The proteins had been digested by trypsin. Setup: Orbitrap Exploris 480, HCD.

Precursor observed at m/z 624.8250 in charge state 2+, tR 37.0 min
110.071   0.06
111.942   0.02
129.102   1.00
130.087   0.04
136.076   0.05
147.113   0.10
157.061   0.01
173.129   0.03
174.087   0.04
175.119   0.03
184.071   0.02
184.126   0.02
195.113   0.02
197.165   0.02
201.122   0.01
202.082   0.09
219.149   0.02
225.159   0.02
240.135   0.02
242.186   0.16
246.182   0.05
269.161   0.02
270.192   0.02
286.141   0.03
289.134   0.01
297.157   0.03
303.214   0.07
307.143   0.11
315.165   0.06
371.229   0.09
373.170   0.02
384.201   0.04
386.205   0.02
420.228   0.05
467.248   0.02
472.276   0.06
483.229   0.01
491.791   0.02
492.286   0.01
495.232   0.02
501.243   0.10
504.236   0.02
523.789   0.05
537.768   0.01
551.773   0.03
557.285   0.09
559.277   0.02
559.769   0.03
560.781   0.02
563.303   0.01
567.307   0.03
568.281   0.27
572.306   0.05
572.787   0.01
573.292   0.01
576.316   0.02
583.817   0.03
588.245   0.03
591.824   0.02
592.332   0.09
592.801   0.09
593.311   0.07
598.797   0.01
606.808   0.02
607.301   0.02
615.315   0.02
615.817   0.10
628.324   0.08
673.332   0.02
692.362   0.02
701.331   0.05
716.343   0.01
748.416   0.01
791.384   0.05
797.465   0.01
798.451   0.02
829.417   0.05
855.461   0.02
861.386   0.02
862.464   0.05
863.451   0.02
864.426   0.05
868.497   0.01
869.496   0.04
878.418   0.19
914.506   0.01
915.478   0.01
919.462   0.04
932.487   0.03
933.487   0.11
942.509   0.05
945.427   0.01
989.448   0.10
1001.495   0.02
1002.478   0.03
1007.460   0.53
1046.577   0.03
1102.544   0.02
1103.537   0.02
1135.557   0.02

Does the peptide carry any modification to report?
Reportable modification: yes; carbamidomethylation on C9.

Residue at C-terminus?
Lysine (K).

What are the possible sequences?
LKESYAHLC[+57.0215]K 99%

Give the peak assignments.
{"110.071": "imm(H)", "129.102": "y1-H2O", "130.087": "y1-NH3", "136.076": "imm(Y)", "147.113": "y1", "225.159": "b2-NH3", "242.186": "b2", "289.134": "y2-H2O", "307.143": "y2", "371.229": "b3", "420.228": "y3", "495.232": "y8-H2O^2+", "504.236": "y8^2+", "551.773": "b9^2+", "557.285": "y4", "559.277": "y9-H2O^2+", "559.769": "y9-NH3^2+", "568.281": "y9^2+", "615.817": "parent-H2O^2+", "628.324": "y5", "692.362": "b6", "791.384": "y6", "829.417": "b7", "861.386": "y7-NH3", "878.418": "y7", "914.506": "a8", "942.509": "b8", "989.448": "y8-H2O", "1007.460": "y8", "1102.544": "b9", "1135.557": "y9"}
Further peaks fit a co-eluting peptide: NSLANM[+15.9949]KPEVK, charge 2, m/z 623.83; its peaks: b2 202.082, y2 246.182, b3 315.165, b4 386.205, y4 472.276, y8 932.487